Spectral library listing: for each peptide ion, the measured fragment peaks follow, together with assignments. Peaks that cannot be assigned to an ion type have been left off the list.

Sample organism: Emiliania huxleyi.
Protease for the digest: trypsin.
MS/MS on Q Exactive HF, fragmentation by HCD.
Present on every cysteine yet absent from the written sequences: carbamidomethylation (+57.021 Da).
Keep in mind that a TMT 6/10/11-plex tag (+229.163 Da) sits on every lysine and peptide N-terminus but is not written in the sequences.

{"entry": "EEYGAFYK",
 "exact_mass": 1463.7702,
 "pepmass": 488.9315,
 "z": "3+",
 "peaks": [[120.081, 999, "imm(F)"], [230.170, 815, "whole tag"], [376.276, 698, "y1"], [136.076, 642, "imm(Y)"], [539.340, 289, "y2"], [708.341, 173, "b4"], [359.213, 134, "b1"], [779.378, 55, "b5"], [651.319, 53, "b3"], [460.260, 52, "a2"], [331.218, 51, "a1"], [751.383, 43, "a5"], [623.325, 32, "a3"], [359.249, 27, "y1-NH3"], [686.409, 24, "y3"], [102.056, 22, "imm(E)"], [270.173, 18, "y2²⁺"], [470.245, 15, "b2-H2O"]]}
P(correct): 0.98